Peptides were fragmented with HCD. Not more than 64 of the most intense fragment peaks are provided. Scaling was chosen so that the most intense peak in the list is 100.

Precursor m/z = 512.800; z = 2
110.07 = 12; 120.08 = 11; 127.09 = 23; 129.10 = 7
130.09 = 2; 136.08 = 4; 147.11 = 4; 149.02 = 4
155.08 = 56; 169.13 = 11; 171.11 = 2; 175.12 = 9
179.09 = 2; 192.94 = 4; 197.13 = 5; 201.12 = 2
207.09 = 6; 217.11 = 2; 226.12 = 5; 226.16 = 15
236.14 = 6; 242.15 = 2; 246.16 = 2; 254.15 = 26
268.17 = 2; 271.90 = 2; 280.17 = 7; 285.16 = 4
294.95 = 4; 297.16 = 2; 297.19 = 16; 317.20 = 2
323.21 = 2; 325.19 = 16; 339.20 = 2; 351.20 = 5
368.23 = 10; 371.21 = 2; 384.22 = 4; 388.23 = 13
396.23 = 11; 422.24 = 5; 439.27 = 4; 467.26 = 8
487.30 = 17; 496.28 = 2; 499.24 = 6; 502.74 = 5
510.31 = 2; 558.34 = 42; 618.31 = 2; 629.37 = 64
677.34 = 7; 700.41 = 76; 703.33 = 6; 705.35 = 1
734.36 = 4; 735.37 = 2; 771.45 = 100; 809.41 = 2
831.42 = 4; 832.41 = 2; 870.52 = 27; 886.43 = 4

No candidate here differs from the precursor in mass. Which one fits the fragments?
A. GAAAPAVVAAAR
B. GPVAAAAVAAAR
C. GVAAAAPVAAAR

Selected: B, GPVAAAAVAAAR. Matching b and y ions: 5 for A, 15 for B and 5 for C.

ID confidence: firm
Annotated peaks: 771.45 [y9], 700.41 [y8], 629.37 [y7], 155.08 [b2], 558.34 [y6], 870.52 [y10], 254.15 [b3], 127.09 [a2], 487.30 [y5], 325.19 [b4], 297.19 [a4], 226.16 [a3], 388.23 [y4], 169.13 [internal PV-CO], 396.23 [b5], 368.23 [a5], 175.12 [y1], 467.26 [b6], 236.14 [b3-H2O], 197.13 [internal PV], 439.27 [a6], 285.16 [internal AAAA], 317.20 [y3], 371.21 [y4-NH3], 339.20 [internal PVAA], 268.17 [internal PVA], 171.11 [internal VA], 242.15 [internal VAA], 246.16 [y2]